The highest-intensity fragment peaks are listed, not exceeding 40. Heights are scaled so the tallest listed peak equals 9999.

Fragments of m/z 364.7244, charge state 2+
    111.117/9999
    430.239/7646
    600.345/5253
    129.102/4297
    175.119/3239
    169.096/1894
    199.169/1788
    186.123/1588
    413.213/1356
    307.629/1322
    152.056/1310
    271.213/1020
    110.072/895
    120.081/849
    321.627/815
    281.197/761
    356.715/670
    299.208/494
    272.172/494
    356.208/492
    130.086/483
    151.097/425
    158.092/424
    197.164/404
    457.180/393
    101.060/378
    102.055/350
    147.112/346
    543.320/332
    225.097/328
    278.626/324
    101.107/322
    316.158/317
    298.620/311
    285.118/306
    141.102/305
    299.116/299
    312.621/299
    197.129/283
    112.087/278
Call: KGIPSAR
Reliability: 95%
Alternative assignments: none found
Modifications: none
Elemental formula: C31H57N11O9
Calculated mass: 727.4341 Da
Precursor mass error: +0.2 ppm
Matched intensity: 48%
Bond coverage: 4 of 6
Residues whose order the peaks leave open: P4-A6
Peaks accounted for:
- a1, 101.107
- Imm-R-NH3, 112.087
- y1-NH3, 158.092
- b2-NH3, 169.096
- y1, 175.119
- b2, 186.123
- a3, 271.213
- b3-H2O, 281.197
- b3, 299.208
- y3-NH3, 316.158
- p-NH3^2, 356.208
- y4-NH3, 413.213
- y4, 430.239
- y5, 543.320
- y6, 600.345

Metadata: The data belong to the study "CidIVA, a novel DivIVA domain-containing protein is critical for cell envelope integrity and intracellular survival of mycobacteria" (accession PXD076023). Sample conditions: organism: Mycobacterium smegmatis; material: cell lysate immunoprecipitate; treatment: anti-FLAG pull-down; time: 12 h growth. The proteins underwent trypsin digestion. Spectra were acquired by HCD fragmentation; the instrument was orbitrap.